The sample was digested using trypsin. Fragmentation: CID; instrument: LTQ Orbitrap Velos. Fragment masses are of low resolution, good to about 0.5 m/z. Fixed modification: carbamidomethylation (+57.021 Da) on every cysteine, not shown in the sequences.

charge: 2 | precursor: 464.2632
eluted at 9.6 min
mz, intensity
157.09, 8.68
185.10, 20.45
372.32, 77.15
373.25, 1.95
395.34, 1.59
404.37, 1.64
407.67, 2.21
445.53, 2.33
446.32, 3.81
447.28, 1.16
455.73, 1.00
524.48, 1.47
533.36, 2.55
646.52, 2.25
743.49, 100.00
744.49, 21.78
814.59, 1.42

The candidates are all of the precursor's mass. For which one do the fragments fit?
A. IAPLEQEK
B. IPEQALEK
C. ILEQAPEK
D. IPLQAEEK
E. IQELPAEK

A fits best.

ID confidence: 0.99
Assigned peaks: [(157.09, "a2+"), (185.10, "b2+"), (372.32, "y6++"), (395.34, "b4+"), (404.37, "y3+"), (407.67, "y7++"), (524.48, "b5+"), (533.36, "y4+"), (646.52, "y5+"), (743.49, "y6+"), (744.49, "y6+ isotope"), (814.59, "y7+")]